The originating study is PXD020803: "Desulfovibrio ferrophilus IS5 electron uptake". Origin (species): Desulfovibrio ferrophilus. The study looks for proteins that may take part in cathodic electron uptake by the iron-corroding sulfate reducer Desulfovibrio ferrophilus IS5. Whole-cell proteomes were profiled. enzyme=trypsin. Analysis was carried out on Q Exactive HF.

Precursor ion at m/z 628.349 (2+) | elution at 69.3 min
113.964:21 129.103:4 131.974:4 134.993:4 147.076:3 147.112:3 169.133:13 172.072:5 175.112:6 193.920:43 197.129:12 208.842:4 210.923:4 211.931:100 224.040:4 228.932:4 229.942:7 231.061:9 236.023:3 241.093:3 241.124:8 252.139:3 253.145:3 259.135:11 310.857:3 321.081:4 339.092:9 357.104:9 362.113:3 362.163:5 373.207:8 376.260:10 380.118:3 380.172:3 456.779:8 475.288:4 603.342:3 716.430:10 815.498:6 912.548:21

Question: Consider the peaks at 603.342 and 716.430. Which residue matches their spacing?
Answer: The residue matching the gap of 113.088 is leucine or isoleucine (L/I), residue mass 113.084.

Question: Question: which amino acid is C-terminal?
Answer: Lysine, K.

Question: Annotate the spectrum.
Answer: 147.112 y(1) +K, 475.288 y(5), 603.342 y(6) +Q, 716.430 y(7) +I, 815.498 y(8) +V, 912.548 y(9) +P, 456.779 y(9)^2+, 231.061 b(2) +DD, 129.103 y(1)-H2O

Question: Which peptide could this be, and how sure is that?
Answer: DDIPVIQGSALK
How sure: secure